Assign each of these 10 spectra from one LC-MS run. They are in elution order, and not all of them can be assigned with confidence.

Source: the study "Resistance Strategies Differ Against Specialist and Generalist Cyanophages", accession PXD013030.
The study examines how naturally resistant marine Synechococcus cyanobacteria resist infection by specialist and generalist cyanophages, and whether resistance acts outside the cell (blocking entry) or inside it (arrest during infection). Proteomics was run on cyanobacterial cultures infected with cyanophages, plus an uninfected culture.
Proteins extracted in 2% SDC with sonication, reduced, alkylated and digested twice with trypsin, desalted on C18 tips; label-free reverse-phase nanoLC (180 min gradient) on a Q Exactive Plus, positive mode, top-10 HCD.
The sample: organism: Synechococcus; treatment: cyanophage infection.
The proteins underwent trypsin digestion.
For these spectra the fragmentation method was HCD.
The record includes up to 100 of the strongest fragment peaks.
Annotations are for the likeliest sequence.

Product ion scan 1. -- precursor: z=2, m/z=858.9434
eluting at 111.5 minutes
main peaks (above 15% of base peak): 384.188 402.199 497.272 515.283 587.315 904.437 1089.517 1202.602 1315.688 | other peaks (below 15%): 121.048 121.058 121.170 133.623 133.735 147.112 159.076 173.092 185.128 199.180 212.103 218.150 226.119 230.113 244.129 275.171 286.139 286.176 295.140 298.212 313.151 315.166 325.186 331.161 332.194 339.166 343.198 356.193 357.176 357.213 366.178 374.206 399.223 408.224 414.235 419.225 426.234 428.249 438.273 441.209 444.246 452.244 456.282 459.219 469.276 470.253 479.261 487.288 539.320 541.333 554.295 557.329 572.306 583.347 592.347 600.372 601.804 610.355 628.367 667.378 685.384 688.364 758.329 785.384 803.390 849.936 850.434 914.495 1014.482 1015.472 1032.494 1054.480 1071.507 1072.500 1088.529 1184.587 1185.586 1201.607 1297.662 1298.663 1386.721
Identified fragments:
m/z 147.112: y1+
m/z 159.076: b2+
m/z 173.092: internal AT
m/z 185.128: internal AL
m/z 212.103: b3-H2O+
m/z 218.150: y2+
m/z 226.119: internal AAT-H2O
m/z 230.113: b3+
m/z 244.129: internal AAT
m/z 275.171: y3+
m/z 286.176: internal TAL
m/z 298.212: internal ALI
m/z 313.151: b4-H2O+
m/z 315.166: y4-NH3+
m/z 331.161: b4+
m/z 332.194: y4+
m/z 357.176: internal TPAS
m/z 357.213: internal ATAL
m/z 374.206: a5+
m/z 384.188: b5-H2O+
m/z 402.199: b5+
m/z 419.225: y5+
m/z 441.209: internal PASGGA
m/z 487.288: a6+
m/z 497.272: b6-H2O+
m/z 515.283: b6+
m/z 587.315: y7+
m/z 600.372: a7+
m/z 601.804: y13++
m/z 610.355: b7-H2O+
m/z 628.367: b7+
m/z 667.378: b8-H2O+
m/z 685.384: b8+
m/z 688.364: y8+
m/z 785.384: y9-H2O+
m/z 803.390: y9+
m/z 849.936: p-H2O++
m/z 850.434: p-NH3++
m/z 904.437: y10+
m/z 914.495: b10+
m/z 1014.482: y11-H2O+
m/z 1015.472: y11-NH3+
m/z 1032.494: y11+
m/z 1071.507: y12-H2O+
m/z 1072.500: y12-NH3+
m/z 1089.517: y12+
m/z 1184.587: y13-H2O+
m/z 1185.586: y13-H2O+ 13C
m/z 1202.602: y13+
m/z 1298.663: b14+
m/z 1315.688: y14+
m/z 1386.721: y15+
Possible peptides:
* SAATALIGQTN[Deamidated]TPASGGAK (prob. 0.99)
Modified residues: deamidation on N11
Chemical formula: C71H121N21O28
Precursor mass error: +1.9 ppm
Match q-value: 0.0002

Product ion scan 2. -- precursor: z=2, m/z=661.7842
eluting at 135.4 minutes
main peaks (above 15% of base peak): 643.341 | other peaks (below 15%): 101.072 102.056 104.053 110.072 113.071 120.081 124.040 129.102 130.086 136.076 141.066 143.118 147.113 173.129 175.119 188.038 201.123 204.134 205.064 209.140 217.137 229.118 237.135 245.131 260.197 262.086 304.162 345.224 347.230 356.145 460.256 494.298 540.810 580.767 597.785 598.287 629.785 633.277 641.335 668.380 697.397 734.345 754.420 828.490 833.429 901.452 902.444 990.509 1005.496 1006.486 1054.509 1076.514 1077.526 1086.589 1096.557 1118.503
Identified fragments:
m/z 104.053: imm M
m/z 120.081: imm F
m/z 129.102: y1-H2O+
m/z 130.086: y1-NH3+
m/z 141.066: b2-CH4SO+
m/z 147.113: y1+
m/z 205.064: b2+
m/z 260.197: y2+
m/z 262.086: b3+
m/z 347.230: y3+
m/z 494.298: y4+
m/z 629.785: p-CH4SO++
m/z 633.277: y10++
m/z 901.452: y7+
m/z 1118.503: y9+
Possible peptides:
* GM[Oxidation]GC[Carbamidomethyl]M[Dioxidation]LMFSLK (prob. 0.20)
* GM[Oxidation]GC[Carbamidomethyl]MLM[Dioxidation]FSLK (prob. 0.20)
Same sequence; the site is what is uncertain.

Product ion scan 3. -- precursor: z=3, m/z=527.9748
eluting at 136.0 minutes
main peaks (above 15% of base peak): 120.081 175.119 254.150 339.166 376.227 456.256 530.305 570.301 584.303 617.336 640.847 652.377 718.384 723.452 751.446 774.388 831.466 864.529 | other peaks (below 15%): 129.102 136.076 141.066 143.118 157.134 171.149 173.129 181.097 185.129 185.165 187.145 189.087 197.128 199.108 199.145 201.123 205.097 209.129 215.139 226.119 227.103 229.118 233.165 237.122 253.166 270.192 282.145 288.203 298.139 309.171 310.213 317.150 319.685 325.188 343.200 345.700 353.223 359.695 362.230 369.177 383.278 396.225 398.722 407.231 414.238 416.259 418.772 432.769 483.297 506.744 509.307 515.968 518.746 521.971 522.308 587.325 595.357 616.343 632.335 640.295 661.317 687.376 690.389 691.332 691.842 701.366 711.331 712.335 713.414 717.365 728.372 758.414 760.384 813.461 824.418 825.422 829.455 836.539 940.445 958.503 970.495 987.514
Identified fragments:
m/z 175.119: y1+
m/z 187.145: internal LT-CO
m/z 189.087: internal TS
m/z 197.128: internal LT-H2O
m/z 215.139: internal LT
m/z 253.166: b2-NH3+
m/z 270.192: b2+
m/z 288.203: y2+
m/z 309.171: y5++
m/z 359.695: y6++
m/z 369.177: internal PN[Deamidated]GV
m/z 376.227: b7++
m/z 383.278: b3+
m/z 407.231: y7-H2O++
m/z 416.259: y3+
m/z 432.769: b8++
m/z 483.297: b9++
m/z 521.971: p-H2O+++
m/z 522.308: p-H2O+++ 13C
m/z 530.305: y4+
m/z 595.357: b5+
m/z 617.336: y5+
m/z 652.377: b6+
m/z 718.384: y6+
m/z 723.452: a7+
m/z 751.446: b7+
m/z 813.461: y7-H2O+
m/z 831.466: y7+
m/z 836.539: a8+
m/z 864.529: b8+
Possible peptides:
* LRIPN[Deamidated]GVLTSNQIR (prob. 0.98)
Modified residues: deamidation on N5
Chemical formula: C68H120N22O21
Precursor mass error: +1.7 ppm
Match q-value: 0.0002

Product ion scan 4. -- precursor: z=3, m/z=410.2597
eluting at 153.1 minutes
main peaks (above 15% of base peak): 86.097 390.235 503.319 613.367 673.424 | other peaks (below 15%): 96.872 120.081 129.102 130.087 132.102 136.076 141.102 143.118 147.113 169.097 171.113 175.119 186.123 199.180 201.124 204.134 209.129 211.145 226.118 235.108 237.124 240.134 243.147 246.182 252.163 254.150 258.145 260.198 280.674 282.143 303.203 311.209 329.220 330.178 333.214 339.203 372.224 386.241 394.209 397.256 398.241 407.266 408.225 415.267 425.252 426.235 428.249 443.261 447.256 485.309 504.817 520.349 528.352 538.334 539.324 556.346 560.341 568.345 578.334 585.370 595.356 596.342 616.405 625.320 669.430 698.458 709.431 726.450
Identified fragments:
m/z 86.097: imm L/I
m/z 129.102: y1-H2O+
m/z 130.087: y1-NH3+
m/z 143.118: internal LG-CO
m/z 147.113: y1+
m/z 171.113: internal LG
m/z 186.123: b1+
m/z 201.124: internal SL
m/z 226.118: b2-NH3+
m/z 240.134: internal GSL-H2O
m/z 243.147: b2+
m/z 246.182: y2+
m/z 252.163: y5++
m/z 258.145: internal GSL
m/z 330.178: b3+
m/z 333.214: y3+
m/z 372.224: y4-H2O+
m/z 390.235: y4+
m/z 415.267: a4+
m/z 425.252: b4-H2O+
m/z 426.235: b4-NH3+
m/z 443.261: b4+
m/z 485.309: y5-H2O+
m/z 503.319: y5+
m/z 528.352: a5+
m/z 538.334: b5-H2O+
m/z 539.324: b5-NH3+
m/z 556.346: b5+
m/z 585.370: a6+
m/z 595.356: b6-H2O+
m/z 596.342: b6-NH3+
m/z 613.367: b6+
m/z 616.405: y6+
m/z 673.424: y7+
m/z 698.458: a7+
m/z 709.431: b7-NH3+
m/z 726.450: b7+
Possible peptides:
* [Carbamidomethyl]-KGSLLGIIGSVK (prob. 0.80)
* K[Carbamidomethyl]GSLLGIIGSVK (prob. 0.05)
Same sequence; the site is what is uncertain.

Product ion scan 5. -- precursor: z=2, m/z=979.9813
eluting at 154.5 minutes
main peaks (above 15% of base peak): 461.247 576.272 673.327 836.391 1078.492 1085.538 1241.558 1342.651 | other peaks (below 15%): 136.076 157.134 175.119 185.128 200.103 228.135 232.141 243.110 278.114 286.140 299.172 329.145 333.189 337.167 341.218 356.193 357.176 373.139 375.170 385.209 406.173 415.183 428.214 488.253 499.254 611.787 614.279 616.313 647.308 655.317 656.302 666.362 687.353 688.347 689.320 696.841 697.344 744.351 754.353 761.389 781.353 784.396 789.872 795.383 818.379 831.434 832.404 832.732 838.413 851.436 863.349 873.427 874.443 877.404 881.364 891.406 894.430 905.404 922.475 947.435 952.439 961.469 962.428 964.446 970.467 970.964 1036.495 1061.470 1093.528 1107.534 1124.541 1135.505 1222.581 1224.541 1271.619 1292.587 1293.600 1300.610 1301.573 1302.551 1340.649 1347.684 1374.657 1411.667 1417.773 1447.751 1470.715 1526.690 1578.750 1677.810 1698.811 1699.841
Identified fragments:
m/z 136.076: imm Y
m/z 175.119: y1+
m/z 243.110: internal GQG
m/z 357.176: internal DLQ
m/z 375.170: b3+
m/z 406.173: internal GQGY
m/z 428.214: internal DLQA
m/z 488.253: b4+
m/z 616.313: b5+
m/z 666.362: y6+
m/z 687.353: b6+
m/z 851.436: y8+
m/z 873.427: b7+
m/z 922.475: y9+
m/z 970.467: p-H2O++
m/z 970.964: p-NH3++
m/z 1036.495: b8+
m/z 1085.538: y10+
m/z 1107.534: b9+
m/z 1271.619: y11+
m/z 1342.651: y12+
m/z 1470.715: y13+
m/z 1698.811: y15+
Possible peptides:
* MKDLQAWYAGQGYSLAR via the M+1 peak (prob. 0.99)
Modified residues: none
Chemical formula: C88H132N24O25S
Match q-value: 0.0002

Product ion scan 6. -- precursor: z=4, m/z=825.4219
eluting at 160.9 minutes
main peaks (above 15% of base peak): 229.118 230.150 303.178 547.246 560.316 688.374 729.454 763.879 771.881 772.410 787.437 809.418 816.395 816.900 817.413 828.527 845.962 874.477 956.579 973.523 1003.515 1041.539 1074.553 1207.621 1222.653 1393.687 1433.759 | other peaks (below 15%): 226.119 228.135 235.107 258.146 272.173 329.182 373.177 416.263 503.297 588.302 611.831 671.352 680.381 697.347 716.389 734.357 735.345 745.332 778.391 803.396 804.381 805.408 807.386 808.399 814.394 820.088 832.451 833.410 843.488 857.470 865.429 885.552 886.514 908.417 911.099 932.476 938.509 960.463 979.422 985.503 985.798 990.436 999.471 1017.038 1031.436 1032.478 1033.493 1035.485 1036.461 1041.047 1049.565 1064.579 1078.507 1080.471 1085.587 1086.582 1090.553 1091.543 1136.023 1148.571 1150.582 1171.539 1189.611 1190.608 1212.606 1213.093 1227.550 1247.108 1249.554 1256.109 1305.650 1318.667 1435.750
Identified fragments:
m/z 228.135: internal VQ
m/z 258.146: internal GSI
m/z 303.178: y2+
m/z 329.182: internal SIQ
m/z 416.263: y3+
m/z 503.297: y4+
m/z 560.316: y5+
m/z 671.352: y6-NH3+
m/z 688.374: y6+
m/z 729.454: b7+
m/z 787.437: y7+
m/z 804.381: y15++
m/z 828.527: b8+
m/z 845.962: b17++
m/z 874.477: y8+
m/z 885.552: b9+
m/z 956.579: b10+
m/z 973.523: b20++
m/z 985.503: y9-H2O+
m/z 999.471: y18++
m/z 1003.515: y9+
m/z 1017.038: b21++
m/z 1074.553: b22++
m/z 1078.507: y20++
m/z 1136.023: y21++
m/z 1171.539: y22++
m/z 1212.606: b24++
m/z 1247.108: b25-H2O++
m/z 1256.109: b25++
m/z 1305.650: b26++
Possible peptides:
* KSVITTVVGAADSASRFPSASDM[Oxidation]ESVQGSIQR via the M+1 peak (prob. 0.99)
Modified residues: oxidation on M23
Chemical formula: C137H229N41O51S
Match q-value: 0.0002

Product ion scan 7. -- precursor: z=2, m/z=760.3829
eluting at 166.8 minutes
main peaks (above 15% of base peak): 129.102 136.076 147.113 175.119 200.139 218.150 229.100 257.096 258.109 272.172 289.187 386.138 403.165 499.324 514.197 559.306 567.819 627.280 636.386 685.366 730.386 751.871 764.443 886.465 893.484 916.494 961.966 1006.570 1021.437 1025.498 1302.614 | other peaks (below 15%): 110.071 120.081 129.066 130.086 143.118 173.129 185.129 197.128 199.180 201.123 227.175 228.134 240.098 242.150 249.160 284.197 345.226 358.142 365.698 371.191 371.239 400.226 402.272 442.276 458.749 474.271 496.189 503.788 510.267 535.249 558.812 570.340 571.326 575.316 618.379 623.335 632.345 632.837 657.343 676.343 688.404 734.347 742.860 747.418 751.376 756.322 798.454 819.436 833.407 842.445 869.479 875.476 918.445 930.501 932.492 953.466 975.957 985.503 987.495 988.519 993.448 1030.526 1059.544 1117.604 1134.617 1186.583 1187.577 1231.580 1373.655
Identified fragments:
m/z 110.071: imm H
m/z 129.102: y1-H2O+
m/z 130.086: y1-NH3+
m/z 147.113: y1+
m/z 185.129: internal LA
m/z 200.139: y2-H2O+
m/z 201.123: y2-NH3+
m/z 218.150: y2+
m/z 229.100: a2+
m/z 240.098: internal EQ-H2O
m/z 242.150: internal QL
m/z 257.096: b2+
m/z 258.109: internal EQ
m/z 289.187: y3+
m/z 358.142: a3+
m/z 371.191: internal LEQ
m/z 386.138: b3+
m/z 402.272: y4+
m/z 496.189: b4-H2O+
m/z 499.324: y5+
m/z 503.788: y9++
m/z 514.197: b4+
m/z 558.812: y10-H2O++
m/z 559.306: y10-NH3++
m/z 567.819: y10++
m/z 623.335: y11-H2O++
m/z 627.280: b5+
m/z 632.345: y11++
m/z 636.386: y6+
m/z 747.418: y7-NH3+
m/z 751.376: p-H2O++
m/z 751.871: p-NH3++
m/z 756.322: b6+
m/z 764.443: y7+
m/z 875.476: y8-H2O+
m/z 893.484: y8+
m/z 993.448: a8+
m/z 1006.570: y9+
m/z 1021.437: b8+
m/z 1117.604: y10-NH3+
m/z 1134.617: y10+
m/z 1231.580: b10+
m/z 1302.614: b11+
m/z 1373.655: b12+
Possible peptides:
* C[Pyro-carbamidomethyl]LEQLEQHPLAAK (prob. 0.75)

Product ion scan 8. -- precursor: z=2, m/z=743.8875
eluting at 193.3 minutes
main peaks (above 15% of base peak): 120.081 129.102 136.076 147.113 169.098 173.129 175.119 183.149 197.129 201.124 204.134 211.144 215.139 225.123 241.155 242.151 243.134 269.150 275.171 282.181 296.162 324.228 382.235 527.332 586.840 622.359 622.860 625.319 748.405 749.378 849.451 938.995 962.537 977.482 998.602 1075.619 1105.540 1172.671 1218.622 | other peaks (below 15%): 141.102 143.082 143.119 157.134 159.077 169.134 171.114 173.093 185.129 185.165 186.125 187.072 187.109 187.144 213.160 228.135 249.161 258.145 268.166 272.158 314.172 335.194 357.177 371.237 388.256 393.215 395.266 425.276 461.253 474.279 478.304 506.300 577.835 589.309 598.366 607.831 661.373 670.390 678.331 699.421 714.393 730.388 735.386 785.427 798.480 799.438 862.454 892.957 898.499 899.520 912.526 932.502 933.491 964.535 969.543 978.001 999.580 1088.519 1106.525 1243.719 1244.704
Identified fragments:
m/z 129.102: y1-H2O+
m/z 147.113: y1+
m/z 241.155: a2+
m/z 269.150: b2+
m/z 335.194: y3+
m/z 382.235: b3+
m/z 625.319: b5+
m/z 678.331: y6+
m/z 862.454: y8+
m/z 977.482: y9+
m/z 1088.519: y10-NH3+
m/z 1105.540: y10+
m/z 1218.622: y11+
Possible peptides:
* [Delta:H(2)C(2)]-LEIQDIADDISTK (prob. 0.85)
Modified residues: an acetaldehyde adduct on the N-terminus
Precursor mass error: +2.8 ppm
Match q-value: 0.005

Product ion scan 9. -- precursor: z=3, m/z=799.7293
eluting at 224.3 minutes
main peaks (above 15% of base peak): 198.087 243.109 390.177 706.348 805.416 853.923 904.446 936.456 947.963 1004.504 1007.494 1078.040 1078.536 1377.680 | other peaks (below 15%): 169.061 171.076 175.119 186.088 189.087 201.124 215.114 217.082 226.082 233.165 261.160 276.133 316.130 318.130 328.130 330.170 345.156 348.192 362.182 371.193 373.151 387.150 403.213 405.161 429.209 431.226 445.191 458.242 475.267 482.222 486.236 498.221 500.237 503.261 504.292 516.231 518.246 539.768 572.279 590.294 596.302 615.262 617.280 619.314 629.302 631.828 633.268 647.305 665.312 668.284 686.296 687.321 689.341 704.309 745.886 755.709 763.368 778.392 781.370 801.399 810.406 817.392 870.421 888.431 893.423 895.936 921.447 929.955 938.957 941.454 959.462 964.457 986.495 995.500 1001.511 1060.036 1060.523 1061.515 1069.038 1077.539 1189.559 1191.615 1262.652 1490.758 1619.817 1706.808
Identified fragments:
m/z 171.076: internal ST-H2O
m/z 175.119: y1+
m/z 189.087: internal ST
m/z 201.124: internal IS
m/z 215.114: a2+
m/z 217.082: internal SE
m/z 226.082: b2-NH3+
m/z 233.165: internal FI-CO
m/z 243.109: b2+
m/z 261.160: internal FI
m/z 276.133: internal QF
m/z 318.130: internal TSE
m/z 348.192: internal FIS
m/z 362.182: a3+
m/z 371.193: internal DALA
m/z 373.151: b3-NH3+
m/z 390.177: b3+
m/z 403.213: y7++
m/z 405.161: internal STSE
m/z 445.191: internal SEID
m/z 475.267: a4+
m/z 486.236: b4-NH3+
m/z 503.261: b4+
m/z 504.292: y4+
m/z 539.768: y10++
m/z 572.279: b5-H2O+
m/z 590.294: b5+
m/z 619.314: y5+
m/z 631.828: y12++
m/z 689.341: y13++
m/z 706.348: y6+
m/z 745.886: y14++
m/z 801.399: y15-H2O++
m/z 805.416: y7+
m/z 810.406: y15++
m/z 853.923: y16++
m/z 895.936: y17-NH3++
m/z 904.446: y17++
m/z 936.456: y8+
m/z 938.957: y18-H2O++
m/z 947.963: y18++
m/z 995.500: y19-H2O++
m/z 1004.504: y19++
m/z 1007.494: y9+
m/z 1060.523: y10-H2O+
m/z 1069.038: y20-H2O++
m/z 1078.040: y20++
m/z 1078.536: y10+
m/z 1191.615: y11+
m/z 1262.652: y12+
m/z 1377.680: y13+
m/z 1490.758: y14+
m/z 1619.817: y15+
Possible peptides:
* [Carbamidomethyl]-GQFISTSEIDALAAMVSDSNKR (prob. 0.60)

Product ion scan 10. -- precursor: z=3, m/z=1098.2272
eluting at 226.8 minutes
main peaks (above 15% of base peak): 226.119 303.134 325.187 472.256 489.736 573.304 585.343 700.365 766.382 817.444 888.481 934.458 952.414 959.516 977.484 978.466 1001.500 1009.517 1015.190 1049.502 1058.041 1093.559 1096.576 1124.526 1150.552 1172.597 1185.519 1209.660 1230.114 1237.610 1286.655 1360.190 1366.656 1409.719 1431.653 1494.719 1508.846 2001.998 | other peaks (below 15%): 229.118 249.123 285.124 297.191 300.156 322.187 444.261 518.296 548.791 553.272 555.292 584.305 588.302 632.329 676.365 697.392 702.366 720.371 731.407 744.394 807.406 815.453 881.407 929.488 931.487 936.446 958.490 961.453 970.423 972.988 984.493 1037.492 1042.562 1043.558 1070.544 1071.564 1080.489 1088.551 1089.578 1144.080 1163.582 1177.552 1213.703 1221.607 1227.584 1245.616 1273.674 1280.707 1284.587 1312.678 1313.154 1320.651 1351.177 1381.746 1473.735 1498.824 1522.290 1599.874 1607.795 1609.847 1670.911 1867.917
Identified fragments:
m/z 249.123: b2+
m/z 300.156: internal GEL
m/z 322.187: internal ALH
m/z 325.187: internal PQV
m/z 472.256: internal FPQV
m/z 518.296: y4+
m/z 548.791: y10++
m/z 555.292: b5-H2O+
m/z 573.304: b5+
m/z 585.343: internal PQVFI
m/z 700.365: internal PQVFID
m/z 702.366: b6-H2O+
m/z 720.371: b6+
m/z 815.453: b7-H2O+
m/z 817.444: y7+
m/z 888.481: y8+
m/z 959.516: y9+
m/z 972.988: y18++
m/z 1001.500: y19++
m/z 1015.190: y29+++
m/z 1058.041: y20++
m/z 1088.551: b10-H2O+
m/z 1093.559: y21++
m/z 1096.576: y10+
m/z 1144.080: y22++
m/z 1163.582: y23-H2O++
m/z 1172.597: y23++
m/z 1209.660: y11+
m/z 1221.607: y24-NH3++
m/z 1230.114: y24++
m/z 1280.707: y12+
m/z 1286.655: y25++
m/z 1351.177: y26-H2O++
m/z 1360.190: y26++
m/z 1381.746: y13+
m/z 1409.719: y27++
m/z 1473.735: y28++
m/z 1522.290: y29++
m/z 1609.847: y15+
m/z 2001.998: y19+
Possible peptides:
* TFPQVFIDGTAIGGYDDLTALHAAGELETLR via the M+1 peak (prob. 0.99)
Modified residues: none
Chemical formula: C148H227N37O48
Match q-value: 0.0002